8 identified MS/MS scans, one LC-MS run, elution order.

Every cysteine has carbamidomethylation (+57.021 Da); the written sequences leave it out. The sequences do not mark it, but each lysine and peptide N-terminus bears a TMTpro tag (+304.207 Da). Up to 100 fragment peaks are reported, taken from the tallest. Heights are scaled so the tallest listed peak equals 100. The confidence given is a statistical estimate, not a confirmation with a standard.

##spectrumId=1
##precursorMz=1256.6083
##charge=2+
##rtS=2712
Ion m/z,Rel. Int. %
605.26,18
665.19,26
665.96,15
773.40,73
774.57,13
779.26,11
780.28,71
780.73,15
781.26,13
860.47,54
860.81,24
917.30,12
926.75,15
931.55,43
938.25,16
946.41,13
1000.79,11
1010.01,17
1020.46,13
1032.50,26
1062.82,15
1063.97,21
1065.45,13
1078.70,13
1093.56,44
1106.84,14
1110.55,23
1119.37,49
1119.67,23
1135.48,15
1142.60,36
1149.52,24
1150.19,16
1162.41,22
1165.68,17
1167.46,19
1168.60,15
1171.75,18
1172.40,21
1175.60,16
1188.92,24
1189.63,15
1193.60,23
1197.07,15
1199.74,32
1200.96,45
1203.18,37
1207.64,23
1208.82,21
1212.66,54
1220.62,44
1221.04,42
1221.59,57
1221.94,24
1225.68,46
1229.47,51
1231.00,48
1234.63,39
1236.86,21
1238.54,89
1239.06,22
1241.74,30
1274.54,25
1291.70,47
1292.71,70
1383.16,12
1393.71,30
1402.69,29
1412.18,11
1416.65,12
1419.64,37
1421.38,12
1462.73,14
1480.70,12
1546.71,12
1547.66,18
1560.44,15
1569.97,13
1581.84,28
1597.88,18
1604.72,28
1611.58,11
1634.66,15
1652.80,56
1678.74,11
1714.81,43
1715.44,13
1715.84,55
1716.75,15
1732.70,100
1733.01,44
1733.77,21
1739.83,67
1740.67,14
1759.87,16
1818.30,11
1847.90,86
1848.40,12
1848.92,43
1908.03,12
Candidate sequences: {"SSADDQGQQATSTASPASTELR": "secure"}
Monoisotopic mass: 2511.2010 Da; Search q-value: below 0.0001; Taxon: Streptomyces formicae; Precursor neutral mass: 2511.202 Da
Fragment ions: 1732.70 = y17, 1847.90 = y18, 773.40 = y7, 780.28 = b5, 1292.71 = b10, 1739.83 = b15, 1221.59 = b9, 1652.80 = b14, 860.47 = y8, 1291.70 = y13, 1220.62 = y12, 1093.56 = b8, 931.55 = y9, 1419.64 = y14, 1393.71 = b11, 1402.69 = y14-NH3, 1604.72 = y16, 1581.84 = b13, 1032.50 = y10, 1274.54 = b10-H2O, 1193.60 = a9, 1119.67 = y11, 1547.66 = y15, 605.26 = y5, 1462.73 = b12-H2O, 1740.67 = b15 M+1, 1065.45 = a8, 1480.70 = b12, 1908.03 = b17

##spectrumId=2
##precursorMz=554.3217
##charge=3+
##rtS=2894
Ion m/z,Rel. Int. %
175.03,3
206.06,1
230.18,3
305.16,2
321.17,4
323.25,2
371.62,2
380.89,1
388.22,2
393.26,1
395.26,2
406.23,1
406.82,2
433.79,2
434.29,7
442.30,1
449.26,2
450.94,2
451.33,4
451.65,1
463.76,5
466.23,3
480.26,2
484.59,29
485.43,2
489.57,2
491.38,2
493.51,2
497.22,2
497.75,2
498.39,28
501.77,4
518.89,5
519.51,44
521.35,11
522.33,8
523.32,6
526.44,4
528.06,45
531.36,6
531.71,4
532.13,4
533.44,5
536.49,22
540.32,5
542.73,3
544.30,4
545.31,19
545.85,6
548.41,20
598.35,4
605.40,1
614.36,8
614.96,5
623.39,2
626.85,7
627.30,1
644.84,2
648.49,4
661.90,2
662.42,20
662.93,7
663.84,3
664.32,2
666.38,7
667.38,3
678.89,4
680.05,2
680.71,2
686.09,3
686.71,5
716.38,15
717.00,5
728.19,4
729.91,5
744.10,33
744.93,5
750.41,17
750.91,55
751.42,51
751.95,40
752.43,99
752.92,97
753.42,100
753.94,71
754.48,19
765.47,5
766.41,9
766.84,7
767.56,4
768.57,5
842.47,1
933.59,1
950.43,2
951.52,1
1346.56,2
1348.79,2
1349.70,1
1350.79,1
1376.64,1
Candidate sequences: {"EKEISGAYR": "probable"}
Monoisotopic mass: 1659.9441 Da; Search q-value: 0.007; Taxon: Streptomyces formicae; Precursor neutral mass: 1659.943 Da
Fragment ions: 744.10 = b8++, 498.39 = b3++, 662.42 = b7++, 548.41 = parent-H2O+++, 614.36 = y8++, 666.38 = y6, 626.85 = b6++, 434.29 = b1, 598.35 = b5++, 321.17 = y2-NH3, 466.23 = y4, 175.03 = y1, 667.38 = y6 M+1, 433.79 = b2++

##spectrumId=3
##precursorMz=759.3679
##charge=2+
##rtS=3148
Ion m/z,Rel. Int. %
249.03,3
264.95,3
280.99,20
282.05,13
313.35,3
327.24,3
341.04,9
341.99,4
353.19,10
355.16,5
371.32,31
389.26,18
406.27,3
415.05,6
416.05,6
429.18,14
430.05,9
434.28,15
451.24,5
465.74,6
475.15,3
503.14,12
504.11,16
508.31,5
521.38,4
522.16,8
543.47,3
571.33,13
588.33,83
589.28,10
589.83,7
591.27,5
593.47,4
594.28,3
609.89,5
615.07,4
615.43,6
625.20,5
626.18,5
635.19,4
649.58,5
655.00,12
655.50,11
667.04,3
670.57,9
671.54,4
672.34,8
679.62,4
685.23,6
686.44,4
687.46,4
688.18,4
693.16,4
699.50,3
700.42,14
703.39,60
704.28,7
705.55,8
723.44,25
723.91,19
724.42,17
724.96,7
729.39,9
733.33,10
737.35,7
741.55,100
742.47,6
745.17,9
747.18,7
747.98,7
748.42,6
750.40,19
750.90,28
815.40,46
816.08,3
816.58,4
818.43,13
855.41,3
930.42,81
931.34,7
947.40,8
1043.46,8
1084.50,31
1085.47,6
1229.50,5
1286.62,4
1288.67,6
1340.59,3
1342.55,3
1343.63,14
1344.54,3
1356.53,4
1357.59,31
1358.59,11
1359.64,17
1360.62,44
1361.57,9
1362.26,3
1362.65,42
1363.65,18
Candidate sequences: {"EHEDDLWNR": "secure"}
Monoisotopic mass: 1516.7231 Da; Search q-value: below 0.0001; Precursor neutral mass: 1516.721 Da
Fragment ions: 588.33 = y4, 930.42 = b5, 703.39 = y5, 815.40 = b4, 1084.50 = y8, 750.40 = parent-H2O++, 434.28 = b1, 700.42 = b3, 1343.63 = b8, 571.33 = b2, 818.43 = y6, 589.28 = y4 M+1, 1043.46 = b6, 947.40 = y7, 672.34 = a3, 931.34 = b5 M+1, 704.28 = y5 M+1, 1085.47 = y8 M+1, 1229.50 = b7, 475.15 = y3, 1344.54 = b8 M+1, 406.27 = a1

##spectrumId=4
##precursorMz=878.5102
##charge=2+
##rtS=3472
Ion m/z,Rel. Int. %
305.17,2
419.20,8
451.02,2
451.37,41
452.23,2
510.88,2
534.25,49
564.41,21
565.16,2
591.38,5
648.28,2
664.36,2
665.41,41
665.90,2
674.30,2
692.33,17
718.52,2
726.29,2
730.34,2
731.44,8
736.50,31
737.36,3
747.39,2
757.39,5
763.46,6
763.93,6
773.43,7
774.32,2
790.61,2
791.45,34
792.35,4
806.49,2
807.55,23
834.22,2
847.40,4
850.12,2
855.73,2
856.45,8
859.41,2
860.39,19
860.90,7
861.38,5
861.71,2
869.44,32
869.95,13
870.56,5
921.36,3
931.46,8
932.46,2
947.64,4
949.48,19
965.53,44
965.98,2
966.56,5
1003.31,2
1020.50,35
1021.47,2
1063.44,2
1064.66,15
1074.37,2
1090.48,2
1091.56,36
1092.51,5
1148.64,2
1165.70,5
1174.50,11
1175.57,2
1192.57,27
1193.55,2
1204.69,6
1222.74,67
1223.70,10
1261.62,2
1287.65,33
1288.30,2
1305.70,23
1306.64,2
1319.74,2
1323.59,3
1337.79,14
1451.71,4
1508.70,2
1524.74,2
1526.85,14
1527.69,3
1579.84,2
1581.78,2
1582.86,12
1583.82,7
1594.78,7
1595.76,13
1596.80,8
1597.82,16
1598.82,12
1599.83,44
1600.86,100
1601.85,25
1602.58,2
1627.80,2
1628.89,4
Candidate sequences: {"NDGTVSAAATLK": "secure"}
Monoisotopic mass: 1755.0024 Da; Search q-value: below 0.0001; Taxon: Streptomyces formicae; Precursor neutral mass: 1755.006 Da
Fragment ions: 1222.74 = y10, 534.25 = b2, 965.53 = y7, 451.37 = y1, 665.41 = y3, 1091.56 = b9, 1020.50 = b8, 791.45 = b5, 1287.65 = b11-H2O, 869.44 = parent-H2O++, 736.50 = y4, 1192.57 = b10, 807.55 = y5, 1305.70 = b11, 564.41 = y2, 949.48 = b7, 860.39 = b6-H2O, 692.33 = b4, 1064.66 = y8, 1337.79 = y11, 1174.50 = b10-H2O, 1223.70 = y10 M+1, 931.46 = b7-H2O, 419.20 = b1, 773.43 = b5-H2O, 763.46 = a5, 1204.69 = y10-H2O, 1165.70 = y9, 591.38 = b3, 1092.51 = b9 M+1, 947.64 = y7-H2O, 792.35 = b5 M+1, 737.36 = y4 M+1, 1148.64 = y9-NH3, 1306.64 = b11 M+1, 1319.74 = y11-H2O, 1193.55 = b10 M+1, 718.52 = y4-H2O, 452.23 = y1 M+1, 1021.47 = b8 M+1, 674.30 = b4-H2O

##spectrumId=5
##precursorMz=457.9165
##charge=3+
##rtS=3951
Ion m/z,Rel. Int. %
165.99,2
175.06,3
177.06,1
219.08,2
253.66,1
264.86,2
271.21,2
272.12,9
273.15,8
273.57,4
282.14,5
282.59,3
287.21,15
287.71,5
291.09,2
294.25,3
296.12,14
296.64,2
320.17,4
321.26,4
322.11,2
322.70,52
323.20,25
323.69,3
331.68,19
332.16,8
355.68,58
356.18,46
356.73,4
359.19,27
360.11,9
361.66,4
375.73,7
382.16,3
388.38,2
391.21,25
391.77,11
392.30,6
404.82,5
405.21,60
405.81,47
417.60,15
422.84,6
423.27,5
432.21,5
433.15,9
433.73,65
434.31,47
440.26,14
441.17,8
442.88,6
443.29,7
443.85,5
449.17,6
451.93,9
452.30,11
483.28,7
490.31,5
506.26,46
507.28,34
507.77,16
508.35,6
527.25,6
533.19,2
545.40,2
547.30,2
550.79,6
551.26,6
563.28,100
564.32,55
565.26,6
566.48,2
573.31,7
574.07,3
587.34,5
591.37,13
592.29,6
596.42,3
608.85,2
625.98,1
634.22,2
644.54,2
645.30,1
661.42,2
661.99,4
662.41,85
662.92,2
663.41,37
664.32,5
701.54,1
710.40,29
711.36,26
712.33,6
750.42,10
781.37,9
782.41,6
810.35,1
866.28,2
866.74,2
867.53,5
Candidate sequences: {"NATAFGFSPR": "secure"}
Monoisotopic mass: 1370.7267 Da; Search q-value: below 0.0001; Taxon: Streptomyces formicae; Precursor neutral mass: 1370.728 Da
Fragment ions: 563.28 = y5, 662.41 = b4, 433.73 = b6++, 405.21 = b5++, 355.68 = y6++, 506.26 = y4, 710.40 = y6, 359.19 = y3, 391.21 = y7++ or a1, 331.68 = b4++, 507.77 = b7++, 591.37 = b3, 452.30 = parent-H2O+++, 272.12 = y2, 360.11 = y3 M+1, 781.37 = y7, 573.31 = b3-H2O, 592.29 = b3 M+1, 282.14 = y5++, 490.31 = b2, 175.06 = y1

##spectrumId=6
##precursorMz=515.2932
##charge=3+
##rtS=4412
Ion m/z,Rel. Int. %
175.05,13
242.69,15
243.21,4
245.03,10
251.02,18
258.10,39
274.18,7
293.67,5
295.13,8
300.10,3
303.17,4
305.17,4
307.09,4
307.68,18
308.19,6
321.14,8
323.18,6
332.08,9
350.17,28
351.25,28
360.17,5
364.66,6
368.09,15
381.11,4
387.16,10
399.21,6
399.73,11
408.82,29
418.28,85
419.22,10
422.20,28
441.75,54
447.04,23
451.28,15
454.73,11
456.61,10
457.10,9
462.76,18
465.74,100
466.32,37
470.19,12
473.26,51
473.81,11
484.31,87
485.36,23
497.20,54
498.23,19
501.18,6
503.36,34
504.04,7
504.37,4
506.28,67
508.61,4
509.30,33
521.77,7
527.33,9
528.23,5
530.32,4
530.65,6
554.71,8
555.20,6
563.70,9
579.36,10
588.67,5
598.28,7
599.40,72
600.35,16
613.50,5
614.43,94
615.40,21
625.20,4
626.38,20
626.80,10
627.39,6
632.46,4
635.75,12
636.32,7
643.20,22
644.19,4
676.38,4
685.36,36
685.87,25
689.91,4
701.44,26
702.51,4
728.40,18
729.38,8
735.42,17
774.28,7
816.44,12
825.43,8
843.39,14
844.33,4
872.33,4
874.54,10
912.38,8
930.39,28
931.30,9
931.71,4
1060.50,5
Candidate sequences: {"LPVSDEDPLVR": "secure"}
Monoisotopic mass: 1542.8578 Da; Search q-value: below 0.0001; Taxon: Streptomyces formicae; Precursor neutral mass: 1542.858 Da
Fragment ions: 465.74 = y8++, 614.43 = b3, 484.31 = y4, 418.28 = b1, 599.40 = y5, 473.26 = b6++, 685.36 = b10++, 509.30 = parent-H2O+++, 408.82 = b5++, 422.20 = y7++, 930.39 = y8, 701.44 = b4, 485.36 = y4 M+1, 615.40 = b3 M+1, 728.40 = y6, 600.35 = y5 M+1, 242.69 = y4++, 843.39 = y7, 175.05 = y1, 816.44 = b5, 635.75 = b9++, 399.73 = b5-H2O++, 626.80 = b9-H2O++, 419.22 = b1 M+1, 387.16 = y3, 579.36 = b8++, 563.70 = y10++, 931.30 = y8 M+1, 729.38 = y6 M+1, 825.43 = y7-H2O, 521.77 = b7-H2O++, 274.18 = y2, 364.66 = y6++, 1060.50 = b7, 844.33 = y7 M+1, 702.51 = b4 M+1, 676.38 = b10-H2O++, 300.10 = y5++

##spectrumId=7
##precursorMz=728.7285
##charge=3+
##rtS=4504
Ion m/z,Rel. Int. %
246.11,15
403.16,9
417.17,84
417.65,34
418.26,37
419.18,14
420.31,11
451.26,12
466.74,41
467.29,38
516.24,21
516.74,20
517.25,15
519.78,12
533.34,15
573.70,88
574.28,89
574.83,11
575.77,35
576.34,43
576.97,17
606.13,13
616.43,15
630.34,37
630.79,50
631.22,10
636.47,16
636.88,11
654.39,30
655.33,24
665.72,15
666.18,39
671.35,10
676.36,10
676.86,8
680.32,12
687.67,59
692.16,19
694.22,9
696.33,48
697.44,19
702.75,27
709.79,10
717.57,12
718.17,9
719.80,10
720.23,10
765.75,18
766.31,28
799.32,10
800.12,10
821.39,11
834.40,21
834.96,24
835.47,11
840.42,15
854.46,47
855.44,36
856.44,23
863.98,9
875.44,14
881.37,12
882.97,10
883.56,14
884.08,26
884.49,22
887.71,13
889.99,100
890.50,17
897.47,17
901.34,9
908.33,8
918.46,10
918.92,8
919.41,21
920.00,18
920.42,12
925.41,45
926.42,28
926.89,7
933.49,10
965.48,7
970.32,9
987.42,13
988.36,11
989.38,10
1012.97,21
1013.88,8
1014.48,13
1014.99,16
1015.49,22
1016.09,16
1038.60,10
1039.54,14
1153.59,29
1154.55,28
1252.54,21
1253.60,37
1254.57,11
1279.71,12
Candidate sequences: {"DYIHVVDLAEAHVATAR": "secure"}
Monoisotopic mass: 2183.1660 Da; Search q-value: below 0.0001; Taxon: Streptomyces formicae; Precursor neutral mass: 2183.164 Da
Fragment ions: 574.28 = b7++, 417.17 = b4++, 630.79 = b8++, 696.33 = b3, 854.46 = y8, 925.41 = y9, 466.74 = b5++, 666.18 = b9++, 418.26 = y4, 654.39 = y6, 1153.59 = y11, 926.42 = y9 M+1, 884.08 = b13++, 919.41 = b14++, 834.40 = b12++, 697.44 = b3 M+1, 246.11 = y2, 419.18 = y4 M+1, 519.78 = y10++, 1038.60 = y10, 676.36 = y13++, 882.97 = y16++

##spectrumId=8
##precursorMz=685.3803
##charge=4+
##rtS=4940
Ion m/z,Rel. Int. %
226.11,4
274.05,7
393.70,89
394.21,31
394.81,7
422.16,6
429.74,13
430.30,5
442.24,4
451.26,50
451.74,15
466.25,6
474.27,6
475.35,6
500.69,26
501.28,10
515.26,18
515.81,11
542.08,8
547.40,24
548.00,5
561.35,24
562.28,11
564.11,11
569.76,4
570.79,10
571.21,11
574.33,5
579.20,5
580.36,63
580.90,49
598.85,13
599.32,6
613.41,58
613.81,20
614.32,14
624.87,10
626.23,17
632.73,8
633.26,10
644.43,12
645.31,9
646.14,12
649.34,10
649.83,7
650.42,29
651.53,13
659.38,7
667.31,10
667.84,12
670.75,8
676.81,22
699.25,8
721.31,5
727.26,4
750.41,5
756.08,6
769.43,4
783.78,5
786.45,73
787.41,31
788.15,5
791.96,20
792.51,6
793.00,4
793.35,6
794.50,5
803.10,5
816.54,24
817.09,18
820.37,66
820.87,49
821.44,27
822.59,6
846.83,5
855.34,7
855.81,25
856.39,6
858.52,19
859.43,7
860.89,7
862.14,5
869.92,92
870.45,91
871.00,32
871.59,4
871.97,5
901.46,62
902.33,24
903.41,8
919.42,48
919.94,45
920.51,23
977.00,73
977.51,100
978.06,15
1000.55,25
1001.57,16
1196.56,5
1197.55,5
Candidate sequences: {"LGAVDTSVLHVGEGVVDPQSTVVR": "secure"}
Monoisotopic mass: 2737.4935 Da; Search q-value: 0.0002; Taxon: Streptomyces formicae; Precursor neutral mass: 2737.492 Da
Fragment ions: 977.51 = b17++, 869.92 = b15++, 393.70 = y7++, 786.45 = y7, 820.37 = b14++, 901.46 = y8, 451.26 = y8++, 919.42 = b16++, 787.41 = y7 M+1, 1000.55 = y9, 902.33 = y8 M+1, 561.35 = y5, 791.96 = b13++, 1001.57 = y9 M+1, 562.28 = y5 M+1, 649.34 = b10++, 274.05 = y2, 475.35 = b2, 474.27 = y4, 721.31 = y14++, 769.43 = y7-NH3

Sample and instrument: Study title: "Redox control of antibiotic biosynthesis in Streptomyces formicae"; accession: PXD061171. The biological source of the sample is Streptomyces formicae. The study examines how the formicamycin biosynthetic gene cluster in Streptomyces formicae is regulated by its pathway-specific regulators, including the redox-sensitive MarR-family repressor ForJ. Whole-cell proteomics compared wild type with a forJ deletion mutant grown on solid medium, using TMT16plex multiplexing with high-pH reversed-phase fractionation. Recorded for this sample: material: whole-cell biomass; medium: SFM agar; time: 5 days growth. Enzyme used for proteolysis: trypsin. Instrument used: Orbitrap Eclipse. Fragmentation used: CID. Fragments were measured at unit resolution, so match them within 0.5 m/z.